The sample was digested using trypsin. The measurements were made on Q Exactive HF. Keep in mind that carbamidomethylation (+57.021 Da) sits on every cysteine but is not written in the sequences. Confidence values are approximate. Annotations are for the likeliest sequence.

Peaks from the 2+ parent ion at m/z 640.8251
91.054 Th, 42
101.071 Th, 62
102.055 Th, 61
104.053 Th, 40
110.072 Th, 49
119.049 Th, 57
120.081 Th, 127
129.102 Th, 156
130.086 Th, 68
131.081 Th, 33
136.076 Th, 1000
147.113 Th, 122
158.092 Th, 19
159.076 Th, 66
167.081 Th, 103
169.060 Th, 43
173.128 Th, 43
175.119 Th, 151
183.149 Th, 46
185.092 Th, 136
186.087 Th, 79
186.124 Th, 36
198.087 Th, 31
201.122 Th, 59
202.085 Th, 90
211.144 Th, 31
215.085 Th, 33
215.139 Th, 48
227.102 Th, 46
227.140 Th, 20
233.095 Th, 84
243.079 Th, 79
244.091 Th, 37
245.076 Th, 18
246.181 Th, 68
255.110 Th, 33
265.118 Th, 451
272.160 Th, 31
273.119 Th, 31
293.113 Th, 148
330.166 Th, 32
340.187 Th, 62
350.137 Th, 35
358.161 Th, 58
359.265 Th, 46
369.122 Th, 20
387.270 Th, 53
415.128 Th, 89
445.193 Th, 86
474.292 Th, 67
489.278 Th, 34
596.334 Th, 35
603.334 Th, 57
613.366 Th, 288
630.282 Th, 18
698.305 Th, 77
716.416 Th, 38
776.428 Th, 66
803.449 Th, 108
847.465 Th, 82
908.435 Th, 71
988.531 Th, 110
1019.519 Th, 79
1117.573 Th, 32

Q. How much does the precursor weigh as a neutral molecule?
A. Applying (m/z − 1.00728) × 2 yields 1279.636 Da.

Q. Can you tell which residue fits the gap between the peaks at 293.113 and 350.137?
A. The interval measures 57.024 and matches glycine (G), residue mass 57.021.

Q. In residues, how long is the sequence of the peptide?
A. 11 residues in total.

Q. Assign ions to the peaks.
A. y1 (147.113); y2 (246.181); y3 (359.265); y4 (474.292); y5 (603.334); y6 (716.416); y7 (803.449); y9 (988.531); y10 (1117.573); b2 (293.113); b3 (350.137); y1-H2O (129.102); y1-NH3 (130.086); a2 (265.118); int. GQ-CO (158.092); int. SL-CO (173.128); int. GQ (186.087); int. SL (201.122); int. ED (245.076); int. GQS-H2O (255.110); int. GQS (273.119); int. SLE (330.166); int. LED (358.161); int. SLED (445.193); Q immonium (101.071); E immonium (102.055); Y immonium (136.076)

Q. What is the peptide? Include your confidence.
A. YEGQSLEDIVK
Estimated confidence: confident, 99%

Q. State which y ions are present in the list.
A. y1, y2, y3, y4, y5, y6, y7, y9 and y10.

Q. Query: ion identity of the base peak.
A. mz=136.076; ion=Y immonium; description=the immonium ion of tyrosine

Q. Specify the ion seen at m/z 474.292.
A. The ion y4 gives the peak at m/z 474.292; it corresponds to the last 4 residues (DIVK), charge 1+.